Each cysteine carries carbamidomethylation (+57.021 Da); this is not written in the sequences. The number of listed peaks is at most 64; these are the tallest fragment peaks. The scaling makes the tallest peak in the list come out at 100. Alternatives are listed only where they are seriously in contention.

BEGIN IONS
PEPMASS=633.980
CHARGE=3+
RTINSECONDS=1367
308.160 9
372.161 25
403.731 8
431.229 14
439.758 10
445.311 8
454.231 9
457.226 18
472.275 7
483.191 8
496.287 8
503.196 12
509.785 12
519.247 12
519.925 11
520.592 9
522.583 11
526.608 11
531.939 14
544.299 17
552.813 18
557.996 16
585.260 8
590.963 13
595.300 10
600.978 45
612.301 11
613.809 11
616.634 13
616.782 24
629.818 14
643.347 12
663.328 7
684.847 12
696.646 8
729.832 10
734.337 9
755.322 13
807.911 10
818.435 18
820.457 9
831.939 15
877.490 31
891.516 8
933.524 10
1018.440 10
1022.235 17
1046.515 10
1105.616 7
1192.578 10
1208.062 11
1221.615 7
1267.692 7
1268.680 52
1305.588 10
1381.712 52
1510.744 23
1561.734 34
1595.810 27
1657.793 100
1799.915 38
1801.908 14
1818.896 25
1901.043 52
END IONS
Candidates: {"EIM(+15.99)ENYNIALRW(+31.99)TAK": 0.80}
Neutral mass: 1898.918 Da
Peak assignments: 372.161 = b3-H2O; 403.731 = y6 2+; 519.247 = y4-H2O; 544.299 = y9-NH3 2+; 552.813 = y9 2+; 590.963 = y14 3+; 877.490 = y7; 1267.692 = y10; 1381.712 = y11; 1510.744 = y12; 1657.793 = y13

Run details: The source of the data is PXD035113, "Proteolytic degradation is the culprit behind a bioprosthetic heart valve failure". Sample origin: Homo sapiens. The protease here was trypsin. Measured on maXis.